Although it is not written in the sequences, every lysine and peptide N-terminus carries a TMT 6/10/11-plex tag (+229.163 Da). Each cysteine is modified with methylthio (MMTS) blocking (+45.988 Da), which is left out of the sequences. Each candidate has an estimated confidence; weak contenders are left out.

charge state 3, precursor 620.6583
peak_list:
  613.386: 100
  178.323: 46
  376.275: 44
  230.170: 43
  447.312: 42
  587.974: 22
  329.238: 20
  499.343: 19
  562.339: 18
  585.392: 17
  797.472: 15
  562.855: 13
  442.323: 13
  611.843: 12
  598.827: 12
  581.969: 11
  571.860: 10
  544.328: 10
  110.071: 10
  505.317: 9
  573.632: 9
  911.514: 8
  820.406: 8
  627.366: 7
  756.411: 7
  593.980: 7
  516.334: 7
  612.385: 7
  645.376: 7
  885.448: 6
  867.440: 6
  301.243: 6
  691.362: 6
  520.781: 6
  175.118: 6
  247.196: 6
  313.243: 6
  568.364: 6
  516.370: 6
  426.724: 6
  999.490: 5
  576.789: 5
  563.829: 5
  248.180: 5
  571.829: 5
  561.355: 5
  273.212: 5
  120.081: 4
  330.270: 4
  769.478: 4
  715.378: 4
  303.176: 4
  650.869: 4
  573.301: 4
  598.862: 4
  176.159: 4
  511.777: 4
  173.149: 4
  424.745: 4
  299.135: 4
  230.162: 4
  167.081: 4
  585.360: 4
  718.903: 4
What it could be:
1. VLGNPSNEEM[Oxidation]N[Ammonia-loss]AK, 0.55
Precursor neutral mass: 1858.953 Da
Fragment matches:
ion	m/z
y1	376.275
y2	447.312
y3	544.328
y4	691.362
y5	820.406
b1	329.238
b2	442.323
b3	499.343
b4	613.386
b6	797.472
b7	911.514
y4-CH4SO	627.366
y5-CH4SO	756.411
y6-CH4SO	885.448
y7-CH4SO	999.490
a1	301.243
a4	585.392
a6	769.478
int(NPS)	299.135
intact tag	230.170

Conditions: The sample originates from Mus musculus. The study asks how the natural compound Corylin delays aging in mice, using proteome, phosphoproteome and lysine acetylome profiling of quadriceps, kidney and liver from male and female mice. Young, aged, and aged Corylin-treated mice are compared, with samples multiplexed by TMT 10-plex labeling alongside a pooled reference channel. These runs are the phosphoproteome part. Sample details: strain: C57BL/6J; material: quadriceps muscle; extract: TiO2 phosphopeptide enrichment (acetyl-lysine flow-through); sex: female; mixed groups: young, aged, aged + Corylin, pooled reference. Protease used: trypsin. The mass spectrometer used for acquisition was Orbitrap Fusion Lumos.